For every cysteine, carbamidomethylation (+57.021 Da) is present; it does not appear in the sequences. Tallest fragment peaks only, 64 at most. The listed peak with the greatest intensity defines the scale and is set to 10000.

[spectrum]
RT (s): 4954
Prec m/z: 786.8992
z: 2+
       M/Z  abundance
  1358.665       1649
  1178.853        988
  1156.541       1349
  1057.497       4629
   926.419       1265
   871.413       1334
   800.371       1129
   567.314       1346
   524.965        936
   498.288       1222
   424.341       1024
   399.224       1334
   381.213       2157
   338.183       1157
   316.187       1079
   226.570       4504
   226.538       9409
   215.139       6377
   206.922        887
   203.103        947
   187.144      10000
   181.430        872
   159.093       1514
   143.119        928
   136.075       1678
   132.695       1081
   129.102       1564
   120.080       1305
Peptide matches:
- TLTTVWASHLSDEL	90%
PTMs: none | Precursor mass error: +0.5 ppm | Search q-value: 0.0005 | Neutral mass: 1571.784 Da | Cleavage: one end was not made by the enzyme
Marked peaks: 159.093 [Imm-W], 187.144 [a(2)], 203.103 [int(TT)], 215.139 [b(2)], 316.187 [b(3)], 338.183 [int(SHL)], 399.224 [b(4)-H2O], 498.288 [b(5)-H2O], 800.371 [y(7)], 871.413 [y(8)], 1057.497 [y(9)], 1358.665 [y(12)]

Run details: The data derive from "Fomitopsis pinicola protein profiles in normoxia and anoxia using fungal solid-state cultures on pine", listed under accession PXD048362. The sample was sourced from Fomitopsis pinicola. The peptides result from digestion with trypsin. Recorded on Orbitrap Exploris 480.